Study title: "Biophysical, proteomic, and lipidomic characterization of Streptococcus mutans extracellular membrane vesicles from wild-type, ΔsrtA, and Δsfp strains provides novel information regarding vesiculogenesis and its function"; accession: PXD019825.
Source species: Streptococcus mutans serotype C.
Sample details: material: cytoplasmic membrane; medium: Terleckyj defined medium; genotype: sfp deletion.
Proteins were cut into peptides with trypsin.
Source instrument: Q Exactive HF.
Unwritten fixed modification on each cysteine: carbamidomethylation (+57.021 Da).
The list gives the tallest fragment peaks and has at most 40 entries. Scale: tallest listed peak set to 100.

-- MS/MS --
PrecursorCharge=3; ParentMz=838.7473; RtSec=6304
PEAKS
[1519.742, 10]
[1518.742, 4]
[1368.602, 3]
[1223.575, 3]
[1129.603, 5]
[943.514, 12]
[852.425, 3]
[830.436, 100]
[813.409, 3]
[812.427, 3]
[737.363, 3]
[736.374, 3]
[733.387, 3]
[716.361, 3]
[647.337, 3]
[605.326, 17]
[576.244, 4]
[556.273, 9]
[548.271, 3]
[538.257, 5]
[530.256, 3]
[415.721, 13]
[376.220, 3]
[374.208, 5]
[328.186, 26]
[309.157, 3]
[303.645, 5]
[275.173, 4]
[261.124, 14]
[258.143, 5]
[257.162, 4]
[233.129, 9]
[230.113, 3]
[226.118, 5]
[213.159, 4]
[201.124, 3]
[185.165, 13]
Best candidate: SSPYIVNFENAYWIPQTQTQK (prob. 90%)
PTMs: none
Formula: C116H168N28O35
Precursor error: -1.0 ppm
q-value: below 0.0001
Protein's organism: Streptococcus mutans
Precursor neutral mass: 2513.220 Da
Fragment annotation: 830.44 is y7; 605.33 is y5; 261.12 is int(PY); 185.17 is int(IV-CO); 415.72 is y7²⁺; 943.51 is y8; 556.27 is int(PQTQT); 233.13 is int(PY-CO); 258.14 is y2-NH3; 374.21 is int(PYI); 226.12 is int(PQ); 1129.60 is y9; 275.17 is y2; 257.16 is y2-H2O; 213.16 is int(IV); 812.43 is y7-H2O; 376.22 is y3; 647.34 is b6; 548.27 is b5; 716.36 is y6-NH3; 1368.60 is b12-NH3; 813.41 is y7-NH3; 530.26 is b5-H2O; 230.11 is int(QT); 733.39 is y6